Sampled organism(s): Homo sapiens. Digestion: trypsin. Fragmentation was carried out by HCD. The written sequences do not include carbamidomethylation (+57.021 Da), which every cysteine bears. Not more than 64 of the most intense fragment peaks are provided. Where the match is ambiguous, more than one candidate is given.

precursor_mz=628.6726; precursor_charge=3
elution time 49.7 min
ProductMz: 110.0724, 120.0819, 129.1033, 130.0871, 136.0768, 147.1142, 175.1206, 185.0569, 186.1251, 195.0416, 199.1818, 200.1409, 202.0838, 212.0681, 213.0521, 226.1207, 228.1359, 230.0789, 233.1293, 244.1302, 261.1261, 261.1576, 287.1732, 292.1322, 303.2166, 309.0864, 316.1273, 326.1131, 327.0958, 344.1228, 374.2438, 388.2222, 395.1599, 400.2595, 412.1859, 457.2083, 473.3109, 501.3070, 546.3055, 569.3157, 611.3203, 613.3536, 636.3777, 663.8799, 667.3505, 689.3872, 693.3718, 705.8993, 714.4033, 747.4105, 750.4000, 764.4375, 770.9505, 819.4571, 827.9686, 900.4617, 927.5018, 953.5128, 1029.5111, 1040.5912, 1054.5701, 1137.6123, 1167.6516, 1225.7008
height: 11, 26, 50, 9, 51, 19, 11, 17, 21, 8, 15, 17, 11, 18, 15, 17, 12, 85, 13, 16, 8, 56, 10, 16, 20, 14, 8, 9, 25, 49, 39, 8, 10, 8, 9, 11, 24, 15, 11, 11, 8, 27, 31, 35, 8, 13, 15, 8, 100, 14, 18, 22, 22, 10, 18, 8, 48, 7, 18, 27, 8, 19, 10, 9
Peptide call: DNNLTTGKIYQYVINK
Est. probability: 0.99
PTMs: none
Monoisotopic mass: 1882.9789 Da
Mass error: +9.1 ppm
Explained intensity: 73%
Organism: Homo sapiens
Precursor neutral mass: 1882.996 Da
Residues whose order the peaks leave open: D1-N2, G7-K8
Assignments: y1-H2O = 129.1033, y1-NH3 = 130.0871, imm(Y) = 136.0768, y1 = 147.1142, internal-GK = 186.1251, internal-NL-CO = 200.1409, a2 = 202.0838, b2-H2O = 212.0681, b2-NH3 = 213.0521, internal-NL = 228.1359, b2 = 230.0789, y2-NH3 = 244.1302, y2 = 261.1576, internal-TGK = 287.1732, internal-YQ = 292.1322, a3 = 316.1273, b3-H2O = 326.1131, b3-NH3 = 327.0958, b3 = 344.1228, y3 = 374.2438, internal-TTGK = 388.2222, internal-TGKI = 400.2595, b4 = 457.2083, y4 = 473.3109, y10(2+) = 613.3536, y5 = 636.3777, y11(2+) = 663.8799, y12(2+) = 714.4033, y6-NH3 = 747.4105, y6 = 764.4375, y13(2+) = 770.9505, y14-NH3(2+) = 819.4571, y14(2+) = 827.9686, y7 = 927.5018, y8 = 1040.5912, y10 = 1225.7008